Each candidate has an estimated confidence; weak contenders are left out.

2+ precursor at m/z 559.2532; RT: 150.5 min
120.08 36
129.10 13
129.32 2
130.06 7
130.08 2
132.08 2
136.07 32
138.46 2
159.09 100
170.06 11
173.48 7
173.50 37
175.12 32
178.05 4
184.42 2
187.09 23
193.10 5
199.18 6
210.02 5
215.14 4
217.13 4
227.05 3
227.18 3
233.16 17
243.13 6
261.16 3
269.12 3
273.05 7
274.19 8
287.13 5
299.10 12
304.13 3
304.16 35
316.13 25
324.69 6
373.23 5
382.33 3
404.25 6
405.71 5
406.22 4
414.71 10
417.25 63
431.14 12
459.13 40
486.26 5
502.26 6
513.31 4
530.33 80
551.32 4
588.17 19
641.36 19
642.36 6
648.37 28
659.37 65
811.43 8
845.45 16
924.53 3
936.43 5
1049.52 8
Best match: C[Pyro-carbamidomethyl]EWELLER
Match confidence: 0.75
Assigned peaks: 159.09 imm W, 175.12 y1, 199.18 internal LL-CO, 215.14 internal EL-CO, 227.18 internal LL, 243.13 internal EL, 273.05 b2, 287.13 y2-NH3, 304.16 y2, 316.13 internal EW, 414.71 y6-NH3 2+, 417.25 y3, 431.14 a3, 459.13 b3, 513.31 y4-NH3, 530.33 y4, 588.17 b4, 641.36 y5-H2O, 659.37 y5, 845.45 y6

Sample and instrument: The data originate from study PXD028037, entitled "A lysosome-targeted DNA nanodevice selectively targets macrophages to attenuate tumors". Taxon: Mus musculus. enzyme=trypsin. Spectra were acquired by HCD fragmentation; the instrument was Orbitrap Fusion Lumos.